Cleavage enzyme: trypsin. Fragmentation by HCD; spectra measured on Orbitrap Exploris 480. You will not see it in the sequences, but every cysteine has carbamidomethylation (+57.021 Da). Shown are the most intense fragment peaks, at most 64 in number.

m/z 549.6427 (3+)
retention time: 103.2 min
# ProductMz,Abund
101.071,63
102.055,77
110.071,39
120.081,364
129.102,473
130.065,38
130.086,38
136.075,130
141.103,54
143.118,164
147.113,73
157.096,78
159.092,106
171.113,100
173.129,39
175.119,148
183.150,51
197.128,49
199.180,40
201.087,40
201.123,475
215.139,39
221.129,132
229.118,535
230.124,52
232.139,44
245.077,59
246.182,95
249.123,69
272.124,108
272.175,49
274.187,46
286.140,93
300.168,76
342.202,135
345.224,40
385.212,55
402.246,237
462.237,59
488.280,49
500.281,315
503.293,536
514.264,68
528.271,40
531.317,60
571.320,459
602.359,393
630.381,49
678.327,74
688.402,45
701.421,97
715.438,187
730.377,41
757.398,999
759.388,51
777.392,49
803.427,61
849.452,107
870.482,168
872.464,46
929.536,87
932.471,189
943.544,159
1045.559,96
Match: LKEFGIDEIVTGIGR
Assignment confidence: 0.98
Other possibilities: -
Modified residues: none
Elemental formula: C74H123N19O23
Calculated monoisotopic mass: 1645.9039 Da
Bonds covered: 9 of 14
Protein match: Amidohydrolase (RL4364, Q1MB34)
Position in protein: 42-56
Species: Rhizobium johnstonii
Residues whose order the peaks leave open: L1-I6
Peak identities: 175.119 y1 +R, 232.139 y2 +G, 345.224 y3 +I, 402.246 y4 +G, 503.293 y5 +T, 602.359 y6 +V, 715.438 y7 +I, 688.402 b6, 803.427 b7 +D, 932.471 b8 +E, 1045.559 b9 +I, 385.212 y4-NH3, 500.281 b4-H2O, 286.140 internal GID, 342.202 internal EIV, 462.237 internal KEFG, 102.055 E immonium, 120.081 F immonium